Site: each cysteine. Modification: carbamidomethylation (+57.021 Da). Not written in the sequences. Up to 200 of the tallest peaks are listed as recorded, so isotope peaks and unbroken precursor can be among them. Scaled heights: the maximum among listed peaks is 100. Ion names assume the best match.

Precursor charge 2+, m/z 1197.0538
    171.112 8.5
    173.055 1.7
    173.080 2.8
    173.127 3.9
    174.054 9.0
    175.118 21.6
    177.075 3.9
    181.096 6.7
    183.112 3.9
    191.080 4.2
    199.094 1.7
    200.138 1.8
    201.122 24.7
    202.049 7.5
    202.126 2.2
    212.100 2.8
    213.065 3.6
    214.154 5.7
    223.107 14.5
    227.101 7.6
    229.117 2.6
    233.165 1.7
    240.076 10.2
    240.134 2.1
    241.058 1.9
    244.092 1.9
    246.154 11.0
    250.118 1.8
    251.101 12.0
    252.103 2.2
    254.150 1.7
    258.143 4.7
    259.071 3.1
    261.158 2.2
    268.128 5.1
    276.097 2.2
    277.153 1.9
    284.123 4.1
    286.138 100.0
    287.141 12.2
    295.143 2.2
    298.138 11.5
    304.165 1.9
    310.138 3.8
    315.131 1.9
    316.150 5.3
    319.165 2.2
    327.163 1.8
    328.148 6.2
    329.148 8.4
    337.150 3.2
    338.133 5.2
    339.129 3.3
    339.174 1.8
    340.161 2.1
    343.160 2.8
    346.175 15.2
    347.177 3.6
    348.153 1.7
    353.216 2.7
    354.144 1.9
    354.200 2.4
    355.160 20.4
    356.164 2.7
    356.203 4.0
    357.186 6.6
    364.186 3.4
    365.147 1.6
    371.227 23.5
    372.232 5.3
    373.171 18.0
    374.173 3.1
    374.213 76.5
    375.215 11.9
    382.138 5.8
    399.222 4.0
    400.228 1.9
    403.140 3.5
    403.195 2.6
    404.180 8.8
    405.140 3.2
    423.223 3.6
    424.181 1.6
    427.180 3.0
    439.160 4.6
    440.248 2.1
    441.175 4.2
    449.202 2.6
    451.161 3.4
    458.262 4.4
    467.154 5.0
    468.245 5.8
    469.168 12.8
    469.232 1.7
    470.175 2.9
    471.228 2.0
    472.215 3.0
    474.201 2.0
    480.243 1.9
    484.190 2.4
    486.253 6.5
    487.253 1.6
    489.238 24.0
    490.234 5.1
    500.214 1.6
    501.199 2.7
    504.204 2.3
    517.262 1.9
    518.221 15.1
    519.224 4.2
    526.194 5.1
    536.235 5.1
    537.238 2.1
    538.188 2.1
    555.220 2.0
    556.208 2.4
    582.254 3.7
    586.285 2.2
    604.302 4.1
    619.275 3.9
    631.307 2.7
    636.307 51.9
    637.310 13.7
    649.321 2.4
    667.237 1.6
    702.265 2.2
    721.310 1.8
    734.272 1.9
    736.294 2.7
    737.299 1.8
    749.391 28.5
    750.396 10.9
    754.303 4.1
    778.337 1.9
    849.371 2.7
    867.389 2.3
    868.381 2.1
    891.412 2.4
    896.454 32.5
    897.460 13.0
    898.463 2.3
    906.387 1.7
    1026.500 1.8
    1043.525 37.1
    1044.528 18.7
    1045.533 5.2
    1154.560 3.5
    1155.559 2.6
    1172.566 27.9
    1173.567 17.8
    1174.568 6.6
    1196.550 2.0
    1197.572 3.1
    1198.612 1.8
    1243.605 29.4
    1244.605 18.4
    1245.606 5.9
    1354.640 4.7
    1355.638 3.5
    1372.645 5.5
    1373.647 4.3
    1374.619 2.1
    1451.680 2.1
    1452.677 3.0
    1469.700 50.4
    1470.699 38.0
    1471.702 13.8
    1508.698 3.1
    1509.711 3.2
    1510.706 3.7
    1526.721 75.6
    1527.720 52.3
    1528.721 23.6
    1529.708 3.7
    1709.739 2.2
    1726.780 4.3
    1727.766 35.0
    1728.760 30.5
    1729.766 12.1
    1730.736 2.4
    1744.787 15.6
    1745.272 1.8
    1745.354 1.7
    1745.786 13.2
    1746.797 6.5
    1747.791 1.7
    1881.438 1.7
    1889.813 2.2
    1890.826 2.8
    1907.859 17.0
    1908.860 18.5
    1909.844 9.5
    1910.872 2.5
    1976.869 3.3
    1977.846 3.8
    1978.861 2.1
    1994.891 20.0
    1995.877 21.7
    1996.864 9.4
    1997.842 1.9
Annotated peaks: 286.14 = b3 | 374.21 = y3 | 1526.72 = y13 | 1527.72 = y13 M+1 | 636.31 = y5 | 1469.70 = y12 | 1470.70 = y12 M+1 | 1043.53 = y8 | 1727.77 = y14-NH3 | 896.45 = y7 | 1728.76 = y14-NH3 M+1 | 1243.61 = y10 | 749.39 = y6 | 1172.57 = y9 | 201.12 = IS internal | 489.24 = y4 | 1528.72 = y13 M+2 | 371.23 = a4 | 175.12 = y1 | 355.16 = GPEA internal | 1994.89 = y16 | 1044.53 = y8 M+1 | 1908.86 = y15 M+1 | 1244.61 = y10 M+1 | 373.17 = GDIS internal | 1173.57 = y9 M+1 | 1907.86 = y15 | 1744.79 = y14 | 346.18 = ISY-H2O internal | 223.11 = SY-CO internal | 1471.70 = y12 M+2 | 637.31 = y5 M+1 | 1745.79 = y14 M+1 | 897.46 = y7 M+1 | 469.17 = SYW(diox) internal | 287.14 = b3 M+1 | 1729.77 = y14-NH3 M+2 | 251.10 = SY internal | 375.22 = y3 M+1 | 298.14 = PEA internal | 246.15 = y2 | 750.40 = y6 M+1 | 171.11 = b2 | 227.10 = PE internal | 1174.57 = y9 M+2 | 357.19 = y3-NH3 | 1746.80 = y14 M+2 | 486.25 = b5 | 1245.61 = y10 M+2 | 382.14 = YW(diox) internal | 468.25 = b5-H2O | 1372.65 = y11 | 316.15 = DIS internal | 372.23 = a4 M+1 | 1045.53 = y8 M+2 | 526.19 = SYW(diox)G internal | 268.13 = b3-H2O | 258.14 = a3 | 1354.64 = y11-H2O | 439.16 = YW(diox)G internal | 458.26 = a5 | 1726.78 = y14-H2O | 1373.65 = y11 M+1 | 284.12 = GPE internal | 356.20 = y3-H2O | 399.22 = b4 | 183.11 = IS-H2O internal | 173.13 = IS-CO internal | 619.28 = y5-NH3 | 1977.85 = y16-NH3 | 582.25 = ISYW(diox) internal | 1510.71 = y13-H2O M+2 | 347.18 = ISY-H2O internal M+1 | 1154.56 = y9-H2O | 1355.64 = y11-H2O M+1 | 364.19 = ISY internal | 451.16 = SYW(diox)-H2O internal | 1976.87 = y16-H2O | 1509.71 = y13-H2O M+1 | 374.17 = GDIS internal M+1 | 1508.70 = y13-H2O | 472.22 = y4-NH3 | 427.18 = PEAE internal | 1452.68 = y12-NH3 | 470.18 = SYW(diox) internal M+1 | 1890.83 = y15-NH3 | 849.37 = b7-H2O | 631.31 = b6-H2O | 356.16 = GPEA internal M+1 | 229.12 = DI internal | 1155.56 = y9-H2O M+1 | 649.32 = b6 | 898.46 = y7 M+2 | 867.39 = b7 | 295.14 = FF internal | 252.10 = SY internal M+1 | 261.16 = FI internal | 276.10 = W(diox)G internal | 202.13 = IS internal M+1 | 1978.86 = y16-NH3 M+1 | 1451.68 = y12-H2O | 471.23 = y4-H2O | 244.09 = DQ internal | 400.23 = b4 M+1 | 315.13 = DQA internal | 354.14 = YW(diox)-CO internal | 1026.50 = y8-NH3 | 721.31 = PEAEFF internal | 906.39 = b8-H2O | 1747.79 = y14 M+3 | 173.06 = GD internal | 233.17 = FI-CO internal | 348.15 = AEF internal | 487.25 = b5 M+1
Proposed peptide: LGDISYW(diox)GPEAEFFIFDQAR (prob. 90%)
Modified residues: dioxidation on W7
Calculated mass: 2392.1012 Da
Precursor error: -3.4 ppm
Bond coverage: 18 of 19
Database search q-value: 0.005
Precursor neutral mass: 2392.093 Da
Order not fixed by the main ion series: L1-G2

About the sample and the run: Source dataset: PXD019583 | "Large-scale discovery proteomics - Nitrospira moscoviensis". Taxon: Nitrospira moscoviensis. Sample details: run type: fraction series; strain: M-1; genome: NZ_CP011801.1; material: cells; medium: NOB mineral salts medium with nitrite; setting: membrane bioreactor, steady state; extract: soluble protein fraction, high pH reversed-phase fractionated; fraction: high pH fraction 8. Digestion enzyme: trypsin. Instrument of acquisition: Q Exactive.